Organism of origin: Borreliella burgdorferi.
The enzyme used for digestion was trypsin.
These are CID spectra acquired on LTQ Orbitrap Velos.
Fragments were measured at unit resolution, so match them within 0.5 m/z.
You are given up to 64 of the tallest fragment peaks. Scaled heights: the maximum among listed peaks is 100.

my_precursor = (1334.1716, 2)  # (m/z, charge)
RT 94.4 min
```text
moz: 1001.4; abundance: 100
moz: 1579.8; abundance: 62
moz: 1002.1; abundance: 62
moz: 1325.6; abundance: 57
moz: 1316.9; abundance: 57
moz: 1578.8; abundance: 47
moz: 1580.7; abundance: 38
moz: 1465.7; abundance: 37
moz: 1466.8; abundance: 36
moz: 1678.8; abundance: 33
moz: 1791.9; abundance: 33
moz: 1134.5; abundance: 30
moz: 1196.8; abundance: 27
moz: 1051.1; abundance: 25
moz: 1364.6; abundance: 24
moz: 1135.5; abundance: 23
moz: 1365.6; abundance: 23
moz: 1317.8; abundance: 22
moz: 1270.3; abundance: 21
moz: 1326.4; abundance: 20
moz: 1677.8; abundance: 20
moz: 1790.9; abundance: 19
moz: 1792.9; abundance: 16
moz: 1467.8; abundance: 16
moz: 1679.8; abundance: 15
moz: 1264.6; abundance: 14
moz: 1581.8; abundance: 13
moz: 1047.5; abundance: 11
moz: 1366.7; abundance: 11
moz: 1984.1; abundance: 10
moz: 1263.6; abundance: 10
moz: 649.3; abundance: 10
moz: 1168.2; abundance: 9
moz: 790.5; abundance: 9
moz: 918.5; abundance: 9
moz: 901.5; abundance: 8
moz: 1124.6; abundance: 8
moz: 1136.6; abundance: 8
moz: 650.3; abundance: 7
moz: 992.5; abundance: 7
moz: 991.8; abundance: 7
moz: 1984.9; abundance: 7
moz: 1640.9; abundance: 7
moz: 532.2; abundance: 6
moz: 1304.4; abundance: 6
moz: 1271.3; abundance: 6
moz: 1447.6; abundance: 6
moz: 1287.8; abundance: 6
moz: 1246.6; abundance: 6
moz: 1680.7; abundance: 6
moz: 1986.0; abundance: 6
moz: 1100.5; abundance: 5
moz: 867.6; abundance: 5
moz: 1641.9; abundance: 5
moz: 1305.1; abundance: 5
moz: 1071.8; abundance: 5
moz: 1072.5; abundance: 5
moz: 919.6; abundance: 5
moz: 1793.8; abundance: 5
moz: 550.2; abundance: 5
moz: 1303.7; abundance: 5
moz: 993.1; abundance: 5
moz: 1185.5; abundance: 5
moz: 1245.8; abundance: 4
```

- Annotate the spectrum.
  b5-H2O at 550.2 | b6-H2O at 649.3 | y8-NH3 at 901.5 | y8 at 918.5 | y8 13C at 919.6 | y18(2+) at 1001.4 | y9 at 1047.5 | y20(2+) at 1124.6 | y10 at 1134.5 | y10 13C at 1135.5 | y11-NH3 at 1246.6 | y11 at 1263.6 | b12 at 1303.7 | prec-H2O(2+) at 1325.6 | y12 at 1364.6 | y12 13C at 1365.6 | y13-H2O at 1447.6 | y13 at 1465.7 | y13 13C at 1466.8 | y14 at 1578.8 | y15 at 1677.8 | y16 at 1790.9 | y18-NH3 at 1984.1 | y18-NH3 13C at 1984.9

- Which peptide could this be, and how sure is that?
  EFGSFVPILVLTTESEQSKVDEGR
Conf.: very likely

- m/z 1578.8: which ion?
  The ion y14 gives the peak at m/z 1578.8; it corresponds to the last 14 residues (LTTESEQSKVDEGR), charge 1+.